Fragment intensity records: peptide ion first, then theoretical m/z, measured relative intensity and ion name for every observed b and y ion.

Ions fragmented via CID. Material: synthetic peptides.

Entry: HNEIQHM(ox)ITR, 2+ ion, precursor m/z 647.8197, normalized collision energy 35
252.1091 = 240 (b2)
276.1666 = 50 (y2)
381.1517 = 120 (b3)
389.2507 = 70 (y3)
453.6980 = 10 (b7(2+))
457.7475 = 30 (y7(2+))
494.2358 = 190 (b4)
510.2400 = 10 (b8(2+))
536.2861 = 100 (y4)
579.2902 = 1000 (y9(2+))
622.2944 = 200 (b5)
673.3450 = 270 (y5)
759.3533 = 90 (b6)
801.4036 = 340 (y6)
906.3887 = 20 (b7)
914.4877 = 300 (y7)
1019.4727 = 70 (b8)
1043.5303 = 440 (y8)
1120.5204 = 40 (b9)
1157.5731 = 110 (y9)

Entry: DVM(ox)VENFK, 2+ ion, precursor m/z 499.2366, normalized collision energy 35
147.1128 = 40 (y1)
215.1026 = 70 (b2)
294.1812 = 1000 (y2)
362.1380 = 100 (b3)
392.1889 = 290 (y6(2+))
408.2242 = 50 (y3)
441.7231 = 90 (y7(2+))
461.2065 = 60 (b4)
537.2667 = 110 (y4)
590.2490 = 20 (b5)
636.3351 = 190 (y5)
704.2920 = 80 (b6)
783.3705 = 280 (y6)
851.3604 = 30 (b7)

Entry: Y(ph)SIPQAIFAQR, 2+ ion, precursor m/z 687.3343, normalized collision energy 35
303.1775 = 30 (y2)
331.0690 = 30 (b2)
353.2057 = 10 (y6(2+))
374.2146 = 80 (y3)
444.1530 = 50 (b3)
465.7614 = 350 (y8(2+))
521.2831 = 390 (y4)
522.3035 = 160 (y9(2+))
634.3671 = 90 (y5)
669.2643 = 50 (b5)
705.4042 = 80 (y6)
740.3015 = 40 (b6)
833.4628 = 20 (y7)
853.3856 = 220 (b7)
930.5156 = 1000 (y8)
1000.4540 = 60 (b8)
1071.4911 = 20 (b9)
1199.5497 = 40 (b10)

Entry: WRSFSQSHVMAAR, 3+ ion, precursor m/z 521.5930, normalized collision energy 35
159.1002 = 10 (y3(2+))
175.1190 = 110 (y1)
215.6135 = 10 (b3(2+))
224.6205 = 60 (y4(2+))
246.1561 = 30 (y2)
274.1547 = 30 (y5(2+))
289.1477 = 10 (b4(2+))
317.1932 = 120 (y3)
332.6637 = 50 (b5(2+))
343.1877 = 250 (b2)
386.2001 = 110 (y7(2+))
396.6930 = 30 (b6(2+))
430.2197 = 80 (b3)
440.2090 = 70 (b7(2+))
448.2337 = 1000 (y4)
450.2294 = 70 (y8(2+))
493.7455 = 50 (y9(2+))
508.7385 = 630 (b8(2+))
547.3021 = 870 (y5)
558.2727 = 390 (b9(2+))
567.2797 = 30 (y10(2+))
577.2881 = 50 (b4)
610.7957 = 110 (y11(2+))
623.7929 = 60 (b10(2+))
659.3115 = 140 (b11(2+))
664.3202 = 120 (b5)
684.3610 = 160 (y6)
688.8463 = 40 (y12(2+))
694.8300 = 130 (b12(2+))
771.3930 = 110 (y7)
792.3787 = 180 (b6)
879.4108 = 230 (b7)
1016.4697 = 30 (b8)

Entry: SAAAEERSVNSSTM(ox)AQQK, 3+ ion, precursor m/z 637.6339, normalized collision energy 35
230.1135 = 58 (b3)
275.1714 = 38 (y2)
301.1506 = 58 (b4)
361.6787 = 58 (y6(2+))
401.6881 = 38 (b8(2+))
403.2299 = 58 (y3)
430.1932 = 58 (b5)
448.7108 = 77 (y8(2+))
451.2223 = 154 (b9(2+))
474.2671 = 77 (y4)
505.7322 = 269 (y9(2+))
508.2438 = 154 (b10(2+))
551.7598 = 135 (b11(2+))
555.2664 = 38 (y10(2+))
559.2358 = 38 (b6)
595.2758 = 135 (b12(2+))
598.7824 = 19 (y11(2+))
621.3025 = 154 (y5)
676.8330 = 96 (y12(2+))
715.3369 = 58 (b7)
719.3174 = 77 (b14(2+))
722.3502 = 269 (y6)
741.3543 = 269 (y13(2+))
754.8359 = 135 (b15(2+))
802.3690 = 96 (b8)
805.8755 = 558 (y14(2+))
809.3822 = 173 (y7)
818.8652 = 154 (b16(2+))
841.3941 = 500 (y15(2+))
876.9127 = 1000 (y16(2+))
882.8945 = 250 (b17(2+))
896.4142 = 135 (y8)
901.4374 = 231 (b9)
1010.4572 = 269 (y9)
1015.4803 = 58 (b10)
1102.5123 = 38 (b11)
1189.5443 = 38 (b12)